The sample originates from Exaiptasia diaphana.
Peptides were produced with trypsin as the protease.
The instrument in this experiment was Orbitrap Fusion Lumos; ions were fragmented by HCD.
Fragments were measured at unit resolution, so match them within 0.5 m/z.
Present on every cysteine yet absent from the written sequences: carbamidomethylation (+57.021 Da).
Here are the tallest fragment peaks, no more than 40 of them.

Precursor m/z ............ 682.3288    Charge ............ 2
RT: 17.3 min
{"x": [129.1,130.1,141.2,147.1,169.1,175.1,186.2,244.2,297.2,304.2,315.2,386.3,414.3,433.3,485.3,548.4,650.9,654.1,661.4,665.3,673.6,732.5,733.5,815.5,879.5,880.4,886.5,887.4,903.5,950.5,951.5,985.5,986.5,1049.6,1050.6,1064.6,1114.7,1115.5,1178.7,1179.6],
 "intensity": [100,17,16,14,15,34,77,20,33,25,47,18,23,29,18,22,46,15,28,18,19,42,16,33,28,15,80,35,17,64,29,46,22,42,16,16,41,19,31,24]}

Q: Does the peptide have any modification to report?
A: Yes, record oxidation on M6.

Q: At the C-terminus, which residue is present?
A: It is arginine (R).

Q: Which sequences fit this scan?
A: GKEVAM[Oxidation]ALDEER
Assignment confidence: 99%
Other possibilities: n/a

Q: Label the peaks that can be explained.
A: 186.2 b2 | 950.5 y8 | 315.2 b3 | 1049.6 y9 | 732.5 y6 | 175.1 y1 | 297.2 b3-H2O | 1178.7 y10 | 951.5 y8 isotope | 433.3 y3 | 879.5 y7 | 661.4 y5 | 304.2 y2 | 1179.6 y10 isotope | 414.3 b4 | 548.4 y4 | 673.6 p-H2O²⁺ | 485.3 b5 | 386.3 a4 | 903.5 a9 | 1050.6 y9 isotope | 733.5 y6 isotope | 880.4 y7 isotope | 654.1 y11²⁺ | 169.1 b2-NH3